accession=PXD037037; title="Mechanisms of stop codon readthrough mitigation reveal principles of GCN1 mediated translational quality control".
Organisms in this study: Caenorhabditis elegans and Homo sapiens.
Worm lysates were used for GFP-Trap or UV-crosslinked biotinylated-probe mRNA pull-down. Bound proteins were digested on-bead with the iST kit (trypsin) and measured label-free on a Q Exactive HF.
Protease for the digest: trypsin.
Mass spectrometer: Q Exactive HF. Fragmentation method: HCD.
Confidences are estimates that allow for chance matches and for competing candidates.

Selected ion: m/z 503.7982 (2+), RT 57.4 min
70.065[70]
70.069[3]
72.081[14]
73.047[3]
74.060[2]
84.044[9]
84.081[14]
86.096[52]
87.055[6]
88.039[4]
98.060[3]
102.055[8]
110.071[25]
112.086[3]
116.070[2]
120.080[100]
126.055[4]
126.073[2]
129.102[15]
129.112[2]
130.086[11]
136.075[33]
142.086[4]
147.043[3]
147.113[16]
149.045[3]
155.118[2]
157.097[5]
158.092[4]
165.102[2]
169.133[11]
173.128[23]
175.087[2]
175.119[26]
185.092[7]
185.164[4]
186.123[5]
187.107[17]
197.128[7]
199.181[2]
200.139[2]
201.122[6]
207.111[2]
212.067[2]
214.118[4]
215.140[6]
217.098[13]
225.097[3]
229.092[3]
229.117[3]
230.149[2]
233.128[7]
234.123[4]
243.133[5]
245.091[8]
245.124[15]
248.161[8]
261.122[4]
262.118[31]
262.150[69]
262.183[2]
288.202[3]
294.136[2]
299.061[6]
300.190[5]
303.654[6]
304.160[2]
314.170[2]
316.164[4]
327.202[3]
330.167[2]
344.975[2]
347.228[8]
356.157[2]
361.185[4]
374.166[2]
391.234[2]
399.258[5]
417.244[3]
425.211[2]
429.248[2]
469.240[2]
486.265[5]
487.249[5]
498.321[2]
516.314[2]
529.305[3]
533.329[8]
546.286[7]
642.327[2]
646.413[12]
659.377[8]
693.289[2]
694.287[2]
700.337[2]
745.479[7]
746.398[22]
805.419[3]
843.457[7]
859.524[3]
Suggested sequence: FNVLK[+58.0055]VTK [0.75] / none of these [0.25]
Neutral mass: 1005.582 Da
Fragment annotation: 147.113 (y1); 248.161 (y2); 347.228 (y3); 533.329 (y4); 646.413 (y5); 745.479 (y6); 859.524 (y7); 262.118 (b2); 361.185 (b3); 129.102 (y1-H2O); 130.086 (y1-NH3); 230.149 (y2-H2O); 245.091 (b2-NH3); 843.457 (b7-NH3); 234.123 (a2); 327.202 (internal-NVL); 399.258 (internal-VLK[+58.0055]); 72.081 (immonium V); 74.060 (immonium T); 84.081 (immonium K-NH3); 86.096 (immonium L/I); 87.055 (immonium N); 120.080 (immonium F)